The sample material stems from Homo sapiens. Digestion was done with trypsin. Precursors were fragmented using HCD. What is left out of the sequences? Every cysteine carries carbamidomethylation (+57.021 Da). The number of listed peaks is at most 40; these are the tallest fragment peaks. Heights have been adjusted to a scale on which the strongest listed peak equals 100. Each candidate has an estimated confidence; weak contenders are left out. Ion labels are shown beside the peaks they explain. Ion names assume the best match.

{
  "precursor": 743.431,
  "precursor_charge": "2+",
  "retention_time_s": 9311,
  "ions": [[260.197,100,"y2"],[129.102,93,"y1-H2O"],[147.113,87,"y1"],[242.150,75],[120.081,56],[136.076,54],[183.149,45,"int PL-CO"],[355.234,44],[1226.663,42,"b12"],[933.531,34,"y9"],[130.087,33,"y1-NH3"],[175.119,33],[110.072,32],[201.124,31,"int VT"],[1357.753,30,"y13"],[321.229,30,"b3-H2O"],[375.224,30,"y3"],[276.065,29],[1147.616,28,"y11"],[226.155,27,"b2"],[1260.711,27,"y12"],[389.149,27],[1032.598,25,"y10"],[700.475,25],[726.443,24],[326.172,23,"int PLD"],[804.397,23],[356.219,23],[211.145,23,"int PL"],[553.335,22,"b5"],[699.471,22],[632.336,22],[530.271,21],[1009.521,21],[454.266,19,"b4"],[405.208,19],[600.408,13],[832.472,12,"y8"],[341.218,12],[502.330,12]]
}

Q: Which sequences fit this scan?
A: KPLDVTASSLVDLK
ID confidence: very high, 99%
Other possibilities: none

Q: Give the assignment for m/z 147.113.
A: The annotation at m/z 147.113 is y1, which stands for the last residue (K), charge 1+.

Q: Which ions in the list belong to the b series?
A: b2, b4, b5 and b12.